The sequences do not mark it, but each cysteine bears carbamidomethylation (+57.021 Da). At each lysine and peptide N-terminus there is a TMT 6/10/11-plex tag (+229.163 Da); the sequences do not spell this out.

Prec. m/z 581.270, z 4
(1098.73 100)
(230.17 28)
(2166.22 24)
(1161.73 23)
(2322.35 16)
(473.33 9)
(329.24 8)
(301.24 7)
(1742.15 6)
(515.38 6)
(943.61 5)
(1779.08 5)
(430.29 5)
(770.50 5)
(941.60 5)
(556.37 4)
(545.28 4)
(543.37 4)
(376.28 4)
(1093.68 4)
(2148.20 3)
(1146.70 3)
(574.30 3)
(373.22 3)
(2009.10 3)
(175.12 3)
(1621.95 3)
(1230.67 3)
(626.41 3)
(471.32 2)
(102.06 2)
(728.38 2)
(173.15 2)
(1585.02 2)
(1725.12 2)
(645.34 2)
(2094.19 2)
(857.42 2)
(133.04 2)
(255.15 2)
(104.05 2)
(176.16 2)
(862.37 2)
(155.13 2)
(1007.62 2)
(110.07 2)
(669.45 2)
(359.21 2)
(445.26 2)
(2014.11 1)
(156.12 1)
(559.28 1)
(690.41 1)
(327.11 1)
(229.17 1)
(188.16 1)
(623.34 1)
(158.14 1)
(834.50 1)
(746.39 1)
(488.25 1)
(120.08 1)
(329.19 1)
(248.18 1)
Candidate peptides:
1. SQEATEAAPSCVGDMADTPR, high, 90%
Modifications: only the fixed ones | Elemental formula: C90[13C]4H153N26[15N]O37S2 | Calculated mass: 2321.0467 Da | Matched intensity: 17% | Cleavages seen: 9 of 19 | Source protein: Septin-9 (SEPTIN9, Q9UHD8) | Observed mass: 2321.051 Da
Assignments: 102.06 = imm(E), 104.05 = imm(M), 133.04 = imm(C(cam)), 175.12 = y1+, 230.17 = cleaved tag, 255.15 = y2-NH3+, 373.22 = y3+, 445.26 = b2+, 488.25 = y4+, 559.28 = y5+, 574.30 = b3+, 645.34 = b4+, 728.38 = b5-H2O+, 746.39 = b5+, 857.42 = b6-H2O+, 862.37 = y8+

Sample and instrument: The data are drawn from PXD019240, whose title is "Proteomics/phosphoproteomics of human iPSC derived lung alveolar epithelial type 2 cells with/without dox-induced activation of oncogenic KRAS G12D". Sample species: Homo sapiens. Enzyme: trypsin. Note that the instrument was Q Exactive HF-X. Multiply charged fragments may be listed at their singly charged m/z, since the data were charge-deconvoluted.